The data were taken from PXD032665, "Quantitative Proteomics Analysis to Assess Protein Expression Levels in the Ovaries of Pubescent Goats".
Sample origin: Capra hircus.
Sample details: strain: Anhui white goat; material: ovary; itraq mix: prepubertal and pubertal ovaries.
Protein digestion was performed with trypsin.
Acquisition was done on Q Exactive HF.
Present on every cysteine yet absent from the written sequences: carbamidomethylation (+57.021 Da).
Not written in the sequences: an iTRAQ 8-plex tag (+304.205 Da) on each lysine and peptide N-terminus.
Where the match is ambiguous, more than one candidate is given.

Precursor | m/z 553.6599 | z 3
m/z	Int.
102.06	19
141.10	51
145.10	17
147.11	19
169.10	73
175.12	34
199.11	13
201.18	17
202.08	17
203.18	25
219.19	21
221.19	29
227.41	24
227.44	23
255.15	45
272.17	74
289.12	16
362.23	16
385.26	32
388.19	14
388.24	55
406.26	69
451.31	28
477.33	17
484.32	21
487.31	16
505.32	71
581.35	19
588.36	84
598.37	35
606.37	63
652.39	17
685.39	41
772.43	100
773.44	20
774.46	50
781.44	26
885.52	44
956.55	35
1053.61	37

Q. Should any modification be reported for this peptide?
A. No reportable modification.

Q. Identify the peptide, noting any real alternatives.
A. TVTPALSSNVLPR
Confidence in the match: 0.99
Also possible: none close

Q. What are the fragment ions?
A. y7 772.43, b3-H2O 588.36, y2 272.17, internal PA 169.10, b2 505.32, b1 406.26, b3 606.37, internal PA-CO 141.10, b5 774.46, y2-NH3 255.15, y8 885.52, y6 685.39, y10 1053.61, y5 598.37, y9 956.55, y1 175.12, y3 385.26, y4 484.32, internal SN 202.08, a2 477.33, internal SSN 289.12, internal TP 199.11

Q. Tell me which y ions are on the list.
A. y1, y2, y3, y4, y5, y6, y7, y8, y9 and y10.

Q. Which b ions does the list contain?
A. b1, b2, b3 and b5.

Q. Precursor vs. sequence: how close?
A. The computed m/z is 553.6629; the error is therefore -5.5 ppm.